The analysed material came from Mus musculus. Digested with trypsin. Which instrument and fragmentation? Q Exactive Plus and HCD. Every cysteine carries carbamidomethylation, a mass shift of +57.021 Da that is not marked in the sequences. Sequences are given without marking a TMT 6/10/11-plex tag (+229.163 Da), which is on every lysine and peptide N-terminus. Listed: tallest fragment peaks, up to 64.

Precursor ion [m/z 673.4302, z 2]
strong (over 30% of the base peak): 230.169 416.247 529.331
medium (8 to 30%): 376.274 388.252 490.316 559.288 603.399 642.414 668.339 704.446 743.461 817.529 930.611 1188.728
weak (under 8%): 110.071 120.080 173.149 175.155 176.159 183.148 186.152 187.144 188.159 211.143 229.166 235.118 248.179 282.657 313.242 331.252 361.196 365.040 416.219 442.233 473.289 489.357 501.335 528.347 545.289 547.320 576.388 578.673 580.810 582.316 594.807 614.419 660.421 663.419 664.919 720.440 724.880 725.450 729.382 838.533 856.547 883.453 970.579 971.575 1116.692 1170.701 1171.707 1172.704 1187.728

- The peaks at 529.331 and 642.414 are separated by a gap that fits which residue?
  Measured gap 113.083 versus residue mass 113.084: a match to leucine or isoleucine (L/I).

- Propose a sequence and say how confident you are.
  WLITLNK (99%)

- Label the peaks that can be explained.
  376.274 y1
490.316 y2
603.399 y3
704.446 y4
817.529 y5
930.611 y6
416.247 b1
529.331 b2
642.414 b3
743.461 b4
856.547 b5
970.579 b6
473.289 y2-NH3
725.450 b4-H2O
838.533 b5-H2O
388.252 a1
501.335 a2
614.419 a3
664.919 prec-NH3(2+)
230.169 intact tag

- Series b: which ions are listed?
  b1, b2, b3, b4, b5 and b6.